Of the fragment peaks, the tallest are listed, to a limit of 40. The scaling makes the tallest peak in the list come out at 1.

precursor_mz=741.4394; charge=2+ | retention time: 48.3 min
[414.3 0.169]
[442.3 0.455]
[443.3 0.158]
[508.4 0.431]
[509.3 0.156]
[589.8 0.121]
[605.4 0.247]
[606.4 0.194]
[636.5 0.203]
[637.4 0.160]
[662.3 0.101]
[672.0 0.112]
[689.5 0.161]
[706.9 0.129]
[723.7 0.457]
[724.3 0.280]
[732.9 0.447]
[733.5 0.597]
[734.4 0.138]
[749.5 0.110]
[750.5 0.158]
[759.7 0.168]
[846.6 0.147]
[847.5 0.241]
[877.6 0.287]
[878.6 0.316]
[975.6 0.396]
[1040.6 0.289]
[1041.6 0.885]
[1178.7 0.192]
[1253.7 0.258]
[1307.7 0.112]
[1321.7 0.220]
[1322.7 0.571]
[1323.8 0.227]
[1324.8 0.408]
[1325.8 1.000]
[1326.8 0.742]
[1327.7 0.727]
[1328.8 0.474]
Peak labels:
414.3,a1
442.3,b1
443.3,b1 isotope
508.4,y2
509.3,y2 isotope
605.4,b2
636.5,y3
662.3,b3
732.9,precursor-H2O++
733.5,b4
734.4,b4 isotope
749.5,y4
846.6,b5
877.6,y6
1040.6,y7
Possible peptides:
1) (+304.21)-HYGALQGK(+304.21), high
Modified residues: a TMTpro tag on the N-terminus and a TMTpro tag on K8
Molecular formula: C55[13C]14H110N14[15N]4O17
Calculated mass: 1480.8647 Da
Precursor error: -0.3 ppm
Bonds covered: 6 of 7
Taxon: Streptomyces formicae

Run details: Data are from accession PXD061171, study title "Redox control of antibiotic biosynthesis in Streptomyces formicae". The analysed material came from Streptomyces formicae. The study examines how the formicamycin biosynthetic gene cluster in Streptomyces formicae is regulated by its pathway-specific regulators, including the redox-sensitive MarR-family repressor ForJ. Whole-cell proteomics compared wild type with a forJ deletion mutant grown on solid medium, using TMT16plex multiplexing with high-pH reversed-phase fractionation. Recorded for this sample: material: whole-cell biomass; medium: SFM agar; time: 5 days growth. Proteins were cut into peptides with trypsin. The instrument was Orbitrap Eclipse, and the fragmentation method was CID. Fragment masses are of low resolution, good to about 0.5 m/z.